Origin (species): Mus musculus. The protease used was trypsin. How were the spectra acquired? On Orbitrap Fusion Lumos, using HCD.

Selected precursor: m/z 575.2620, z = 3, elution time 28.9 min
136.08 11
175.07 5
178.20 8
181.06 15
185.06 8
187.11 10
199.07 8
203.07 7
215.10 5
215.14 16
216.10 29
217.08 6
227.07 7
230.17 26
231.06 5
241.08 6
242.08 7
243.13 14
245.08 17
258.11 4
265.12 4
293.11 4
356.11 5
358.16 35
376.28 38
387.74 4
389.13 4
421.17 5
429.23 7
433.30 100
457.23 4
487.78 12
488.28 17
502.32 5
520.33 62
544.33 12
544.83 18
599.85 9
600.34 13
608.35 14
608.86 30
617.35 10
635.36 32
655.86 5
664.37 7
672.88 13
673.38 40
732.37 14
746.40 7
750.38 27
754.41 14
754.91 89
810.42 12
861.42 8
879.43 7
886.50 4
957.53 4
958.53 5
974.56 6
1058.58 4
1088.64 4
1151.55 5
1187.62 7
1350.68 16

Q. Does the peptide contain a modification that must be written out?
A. Yes. Reportable: a TMT 6/10/11-plex tag on K14.

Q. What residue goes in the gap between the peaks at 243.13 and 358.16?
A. Between the peaks lies a gap of 115.03, matching aspartate (D), for which the residue mass is 115.03.

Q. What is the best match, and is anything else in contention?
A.
#1 IEDVGSDEEDDSGK[+229.1629], very high, 99%

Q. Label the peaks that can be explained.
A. 376.28 y1, 433.30 y2, 520.33 y3, 635.36 y4, 750.38 y5, 879.43 y6, 243.13 b2, 358.16 b3, 457.23 b4, 502.32 y3-H2O, 617.35 y4-H2O, 732.37 y5-H2O, 861.42 y6-H2O, 215.14 a2, 429.23 a4, 389.13 int GSDE, 230.17 intact tag

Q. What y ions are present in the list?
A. y1, y2, y3, y4, y5 and y6.

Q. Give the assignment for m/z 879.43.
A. At m/z 879.43: y6, corresponding to the last 6 residues (EDDSGK), charge 1+.

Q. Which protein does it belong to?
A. Heat shock protein HSP 90-beta (Hsp90ab1, P11499), residues 250 to 263.